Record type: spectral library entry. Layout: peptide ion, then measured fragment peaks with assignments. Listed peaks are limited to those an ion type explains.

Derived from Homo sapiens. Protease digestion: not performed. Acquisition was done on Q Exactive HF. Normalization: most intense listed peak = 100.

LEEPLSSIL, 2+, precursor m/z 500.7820
[70.065,18] <imm. P>
[84.045,4] <imm. E-H2O>
[86.097,100] <imm. L/I>
[102.055,5] <imm. E>
[114.091,20] <y1-H2O>
[132.101,23] <y1>
[173.128,4] <int. LS-CO>
[183.148,4] <int. PL-CO>
[201.123,3] <int. LS>
[211.142,4] <int. PL>
[215.138,4] <a2>
[227.102,1] <int. EP>
[227.174,4] <y2-H2O>
[243.133,8] <b2>
[245.184,2] <y2>
[259.091,2] <int. EE>
[280.164,4] <int. PLS-H2O>
[298.175,3] <int. PLS>
[356.145,1] <int. EEP>
[372.174,2] <b3>
[582.311,1] <b5>
[738.362,1] <b7-H2O>
Estimated confidence: 0.95

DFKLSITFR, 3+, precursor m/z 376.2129
[84.081,28] <imm. K-NH3>
[86.097,100] <imm. L/I>
[88.040,7] <a1>
[120.081,18] <imm. F>
[158.091,5] <y1-NH3>
[175.119,23] <y1>
[203.115,5] <y3-H2O^2>
[221.128,10] <int. TF-CO>
[235.107,14] <a2>
[249.121,4] <int. TF>
[263.100,3] <b2>
[276.168,3] <int. FK>
[305.158,6] <y2-NH3>
[322.187,19] <y2>
[373.184,3] <b3-H2O>
[406.207,3] <y3-NH3>
[423.234,43] <y3>
[486.265,6] <b4-H2O>
[504.274,6] <b4>
[536.311,5] <y4>
[573.296,4] <b5-H2O>
[591.314,9] <b5>
[605.329,4] <y5-H2O>
[623.341,5] <y5>
[736.425,3] <y6>
Estimated confidence: 0.99